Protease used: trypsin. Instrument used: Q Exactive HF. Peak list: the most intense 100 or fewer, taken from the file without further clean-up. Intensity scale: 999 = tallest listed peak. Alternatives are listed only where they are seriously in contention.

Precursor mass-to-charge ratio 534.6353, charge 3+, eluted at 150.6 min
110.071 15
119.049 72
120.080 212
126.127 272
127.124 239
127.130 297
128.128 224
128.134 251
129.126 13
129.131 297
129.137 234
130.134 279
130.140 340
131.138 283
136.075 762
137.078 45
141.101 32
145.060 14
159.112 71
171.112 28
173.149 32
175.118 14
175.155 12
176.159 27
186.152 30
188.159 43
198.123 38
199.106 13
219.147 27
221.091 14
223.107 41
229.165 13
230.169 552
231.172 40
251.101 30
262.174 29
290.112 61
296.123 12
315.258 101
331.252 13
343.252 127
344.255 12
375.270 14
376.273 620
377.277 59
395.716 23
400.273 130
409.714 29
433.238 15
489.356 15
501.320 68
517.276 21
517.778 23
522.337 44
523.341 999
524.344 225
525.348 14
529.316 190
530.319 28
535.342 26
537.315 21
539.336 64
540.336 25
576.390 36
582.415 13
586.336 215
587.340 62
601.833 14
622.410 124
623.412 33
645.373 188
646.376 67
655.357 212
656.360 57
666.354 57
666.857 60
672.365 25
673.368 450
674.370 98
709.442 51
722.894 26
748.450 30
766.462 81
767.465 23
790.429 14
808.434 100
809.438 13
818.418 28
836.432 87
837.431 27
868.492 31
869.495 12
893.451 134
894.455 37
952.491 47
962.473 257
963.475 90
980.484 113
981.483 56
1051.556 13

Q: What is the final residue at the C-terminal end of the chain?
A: K (lysine).

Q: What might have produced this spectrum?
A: (+229.16)-LGEGSYGSVFK(+229.16)
Confidence in the match: high

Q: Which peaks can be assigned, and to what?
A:
376.273,y1
523.341,y2
262.174,y2++
622.410,y3
709.442,y4
766.462,y5
343.252,b1
400.273,b2
529.316,b3
586.336,b4
673.368,b5
836.432,b6
893.451,b7
980.484,b8
748.450,y5-H2O
655.357,b5-H2O
818.418,b6-H2O
962.473,b8-H2O
315.258,a1
501.320,a3
645.373,a5
808.434,a6
952.491,a8
145.060,int. GS
221.091,int. YG
223.107,int. SY-CO
251.101,int. SY
120.080,F immonium
136.075,Y immonium
230.169,tag ion
126.127,tag reporter
127.124,tag reporter
127.130,tag reporter
128.128,tag reporter
128.134,tag reporter
129.126,tag reporter
129.131,tag reporter
129.137,tag reporter
130.134,tag reporter
130.140,tag reporter
131.138,tag reporter
137.078,Y immonium M+1
231.172,tag ion M+1
344.255,b1 M+1
377.277,y1 M+1
524.344,y2 M+1
525.348,y2 M+2
530.319,b3 M+1
587.340,b4 M+1
623.412,y3 M+1
646.376,a5 M+1
656.360,b5-H2O M+1
674.370,b5 M+1
767.465,y5 M+1
809.438,a6 M+1
837.431,b6 M+1
894.455,b7 M+1
963.475,b8-H2O M+1
981.483,b8 M+1

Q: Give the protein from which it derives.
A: Serine/threonine-protein kinase 3 (Stk3, Q9JI10, Mus musculus), residues 33 to 43 (shared; other genes: 1).

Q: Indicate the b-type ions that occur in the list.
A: b1, b2, b3, b4, b5, b6, b7 and b8.

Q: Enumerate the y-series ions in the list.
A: y1, y2, y3, y4 and y5.